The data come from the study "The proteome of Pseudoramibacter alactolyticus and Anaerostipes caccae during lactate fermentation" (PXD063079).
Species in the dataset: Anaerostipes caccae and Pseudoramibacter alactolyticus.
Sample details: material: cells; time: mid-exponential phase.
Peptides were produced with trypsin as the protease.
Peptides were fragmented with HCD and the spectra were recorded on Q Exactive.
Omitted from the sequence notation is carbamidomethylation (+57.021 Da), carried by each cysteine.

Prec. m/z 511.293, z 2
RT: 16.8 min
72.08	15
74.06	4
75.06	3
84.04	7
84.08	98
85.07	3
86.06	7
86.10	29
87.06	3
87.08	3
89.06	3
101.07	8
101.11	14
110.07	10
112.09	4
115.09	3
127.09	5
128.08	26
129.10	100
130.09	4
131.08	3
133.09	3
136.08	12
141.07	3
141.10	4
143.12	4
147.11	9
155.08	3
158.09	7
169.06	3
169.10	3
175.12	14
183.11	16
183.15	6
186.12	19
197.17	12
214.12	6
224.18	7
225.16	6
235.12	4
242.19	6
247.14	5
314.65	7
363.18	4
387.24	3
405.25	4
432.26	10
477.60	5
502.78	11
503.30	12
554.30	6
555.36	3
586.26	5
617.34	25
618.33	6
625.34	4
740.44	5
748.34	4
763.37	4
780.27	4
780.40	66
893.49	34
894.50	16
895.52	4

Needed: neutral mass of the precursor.
(m/z − 1.00728) × 2 = 1020.571 Da.

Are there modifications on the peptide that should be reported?
No modification to report.

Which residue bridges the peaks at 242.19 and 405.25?
Observed difference: 163.06. Matching residue: tyrosine (Y). Residue mass: 163.06.

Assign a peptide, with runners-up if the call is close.
* KLYNAGISR 99%

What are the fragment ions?
immonium K-NH3 84.08; immonium L/I 86.10; immonium N 87.06; a_1 101.11; immonium R-NH3 112.09; immonium Y 136.08; y_1-NH3 158.09; y_1 175.12; b_2-H2O 224.18; b_2-NH3 225.16; b_2 242.19; b_3-H2O 387.24; b_3 405.25; y_4 432.26; parent-NH3++ 502.78; y_5 503.30; y_6 617.34; y_7-NH3 763.37; y_7 780.40; y_8 893.49

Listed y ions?
y1, y4, y5, y6, y7 and y8.

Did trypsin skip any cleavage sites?
1 missed: after K1.

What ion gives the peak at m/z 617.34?
The ion at m/z 617.34 is y_6, corresponding to the last 6 residues (NAGISR), charge 1+.

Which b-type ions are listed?
b2 and b3.